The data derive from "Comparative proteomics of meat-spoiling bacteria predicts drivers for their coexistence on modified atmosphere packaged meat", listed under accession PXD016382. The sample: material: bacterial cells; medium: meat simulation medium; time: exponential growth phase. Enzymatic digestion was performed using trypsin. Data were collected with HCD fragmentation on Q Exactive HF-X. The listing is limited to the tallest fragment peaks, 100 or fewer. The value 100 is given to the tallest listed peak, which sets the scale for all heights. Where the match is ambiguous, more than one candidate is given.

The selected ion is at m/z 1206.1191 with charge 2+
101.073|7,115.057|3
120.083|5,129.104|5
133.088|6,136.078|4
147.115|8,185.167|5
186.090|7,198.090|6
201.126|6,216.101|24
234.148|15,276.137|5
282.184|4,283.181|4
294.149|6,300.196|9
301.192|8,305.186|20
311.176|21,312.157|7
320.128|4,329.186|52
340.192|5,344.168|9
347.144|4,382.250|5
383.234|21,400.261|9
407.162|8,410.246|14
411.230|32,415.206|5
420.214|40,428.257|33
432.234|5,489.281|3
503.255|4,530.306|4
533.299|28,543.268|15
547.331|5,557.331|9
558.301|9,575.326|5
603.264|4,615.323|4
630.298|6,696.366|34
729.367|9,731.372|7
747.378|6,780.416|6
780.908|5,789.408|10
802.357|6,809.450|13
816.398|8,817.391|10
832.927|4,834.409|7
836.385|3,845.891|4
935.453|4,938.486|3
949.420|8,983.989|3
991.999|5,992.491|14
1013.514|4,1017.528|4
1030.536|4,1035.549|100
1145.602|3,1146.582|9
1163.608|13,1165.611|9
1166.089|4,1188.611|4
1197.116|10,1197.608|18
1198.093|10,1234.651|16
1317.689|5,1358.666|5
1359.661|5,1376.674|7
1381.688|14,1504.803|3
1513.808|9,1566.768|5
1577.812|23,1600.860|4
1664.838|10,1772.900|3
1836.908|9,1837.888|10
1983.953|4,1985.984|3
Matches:
1. QSLVFGDSPVM[Oxidation]AQPELYIDASK (confidence 90%)
Modified residues: oxidation on M11 | Calculated mass: 2410.1726 Da | Species: Carnobacterium maltaromaticum | Observed mass: 2410.224 Da | Residues the ladder does not order: Q1-S2, G6-D7, P9-V10
Annotation: {"147.115": "y1 +K", "234.148": "y2 +S", "305.186": "y3 +A", "420.214": "y4 +D", "533.299": "y5 +I", "696.366": "y6 +Y", "809.450": "y7 +L", "938.486": "y8 +E", "1035.549": "y9 +P", "1163.608": "y10 +Q", "1234.651": "y11 +A", "1381.688": "y12 +M[Oxidation]", "1577.812": "y14 +PV", "789.408": "y14 2+", "1664.838": "y15 +S", "832.927": "y15 2+", "1836.908": "y17 +GD", "1983.953": "y18 +F", "992.491": "y18 2+", "216.101": "b2 +QS", "329.186": "b3 +L", "428.257": "b4 +V", "575.326": "b5 +F", "747.378": "b7 +GD", "834.409": "b8 +S", "1030.536": "b10 +PV", "1376.674": "b13 +M[Oxidation]AQ", "129.104": "y1-H2O", "1145.602": "y10-H2O", "1146.582": "y10-NH3", "1317.689": "y12-CH4SO", "1513.808": "y14-CH4SO", "1772.900": "y17-CH4SO", "198.090": "b2-H2O", "311.176": "b3-H2O", "312.157": "b3-NH3", "410.246": "b4-H2O", "411.230": "b4-NH3", "558.301": "b5-NH3", "615.323": "b6-NH3", "729.367": "b7-H2O", "816.398": "b8-H2O", "817.391": "b8-NH3", "1013.514": "b10-NH3", "1358.666": "b13-H2O", "101.073": "a1", "301.192": "a3", "400.261": "a4", "547.331": "a5", "1197.116": "parent-H2O 2+", "1197.608": "parent-NH3 2+", "201.126": "int SL", "282.184": "int SLV-H2O", "300.196": "int SLV", "320.128": "int FGD", "340.192": "int PEL", "344.168": "int PVM[Oxidation]", "347.144": "int M[Oxidation]AQ", "407.162": "int FGDS", "415.206": "int PVM[Oxidation]A", "503.255": "int PELY", "543.268": "int PVM[Oxidation]AQ", "731.372": "int PELYID", "120.083": "Imm-F", "136.078": "Imm-Y", "1359.661": "b13-H2O isotope"}